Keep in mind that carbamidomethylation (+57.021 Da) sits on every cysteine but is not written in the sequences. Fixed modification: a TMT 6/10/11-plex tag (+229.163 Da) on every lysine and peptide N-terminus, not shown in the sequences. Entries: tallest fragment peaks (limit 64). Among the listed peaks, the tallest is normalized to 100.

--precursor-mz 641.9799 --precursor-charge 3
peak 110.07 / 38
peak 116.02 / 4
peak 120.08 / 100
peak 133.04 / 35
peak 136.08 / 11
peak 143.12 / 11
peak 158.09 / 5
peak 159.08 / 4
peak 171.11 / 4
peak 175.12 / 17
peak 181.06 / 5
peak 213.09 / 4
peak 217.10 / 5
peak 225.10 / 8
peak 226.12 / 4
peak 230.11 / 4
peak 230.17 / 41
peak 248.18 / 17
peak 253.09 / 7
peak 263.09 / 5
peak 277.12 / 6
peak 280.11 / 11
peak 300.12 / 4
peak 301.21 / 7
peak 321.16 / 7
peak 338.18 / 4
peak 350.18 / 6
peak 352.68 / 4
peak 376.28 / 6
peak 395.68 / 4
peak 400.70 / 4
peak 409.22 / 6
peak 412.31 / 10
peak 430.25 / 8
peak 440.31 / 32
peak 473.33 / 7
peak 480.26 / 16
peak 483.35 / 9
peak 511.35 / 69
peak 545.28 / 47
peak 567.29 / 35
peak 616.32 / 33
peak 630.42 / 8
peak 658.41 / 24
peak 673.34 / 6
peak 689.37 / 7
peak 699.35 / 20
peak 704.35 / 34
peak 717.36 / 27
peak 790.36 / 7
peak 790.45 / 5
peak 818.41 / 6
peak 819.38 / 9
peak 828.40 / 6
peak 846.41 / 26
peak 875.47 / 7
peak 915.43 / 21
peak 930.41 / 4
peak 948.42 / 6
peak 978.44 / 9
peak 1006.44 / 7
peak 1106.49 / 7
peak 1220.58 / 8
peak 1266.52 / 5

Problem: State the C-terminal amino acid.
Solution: R, arginine.

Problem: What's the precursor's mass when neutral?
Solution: Using (m/z − 1.00728) × 3, the mass is 1922.918 Da.

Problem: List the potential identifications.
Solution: PLAFCGTEN(deam)HSAAYR, probability 99%

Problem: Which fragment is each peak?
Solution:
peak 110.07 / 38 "immonium H"
peak 116.02 / 4 "?"
peak 120.08 / 100 "immonium F"
peak 133.04 / 35 "immonium C(cam)"
peak 136.08 / 11 "immonium Y"
peak 143.12 / 11 "?"
peak 158.09 / 5 "y1-NH3"
peak 159.08 / 4 "GT internal"
peak 171.11 / 4 "?"
peak 175.12 / 17 "y1"
peak 181.06 / 5 "?"
peak 213.09 / 4 "?"
peak 217.10 / 5 "?"
peak 225.10 / 8 "HS internal"
peak 226.12 / 4 "?"
peak 230.11 / 4 "SAA internal"
peak 230.17 / 41 "intact tag"
peak 248.18 / 17 "?"
peak 253.09 / 7 "N(deam)H internal"
peak 263.09 / 5 "?"
peak 277.12 / 6 "?"
peak 280.11 / 11 "?"
peak 300.12 / 4 "?"
peak 301.21 / 7 "?"
peak 321.16 / 7 "y2-NH3"
peak 338.18 / 4 "y2"
peak 350.18 / 6 "?"
peak 352.68 / 4 "y6 2+"
peak 376.28 / 6 "?"
peak 395.68 / 4 "?"
peak 400.70 / 4 "?"
peak 409.22 / 6 "y3"
peak 412.31 / 10 "a2"
peak 430.25 / 8 "?"
peak 440.31 / 32 "b2"
peak 473.33 / 7 "?"
peak 480.26 / 16 "y4"
peak 483.35 / 9 "a3"
peak 511.35 / 69 "b3"
peak 545.28 / 47 "?"
peak 567.29 / 35 "y5"
peak 616.32 / 33 "?"
peak 630.42 / 8 "a4"
peak 658.41 / 24 "b4"
peak 673.34 / 6 "?"
peak 689.37 / 7 "?"
peak 699.35 / 20 "?"
peak 704.35 / 34 "y6"
peak 717.36 / 27 "?"
peak 790.36 / 7 "y14-H2O 2+"
peak 790.45 / 5 "?"
peak 818.41 / 6 "?"
peak 819.38 / 9 "y7"
peak 828.40 / 6 "?"
peak 846.41 / 26 "?"
peak 875.47 / 7 "b6"
peak 915.43 / 21 "?"
peak 930.41 / 4 "y8-H2O"
peak 948.42 / 6 "y8"
peak 978.44 / 9 "?"
peak 1006.44 / 7 "?"
peak 1106.49 / 7 "y10"
peak 1220.58 / 8 "b9"
peak 1266.52 / 5 "y11"

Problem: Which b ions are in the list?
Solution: b2, b3, b4, b6 and b9.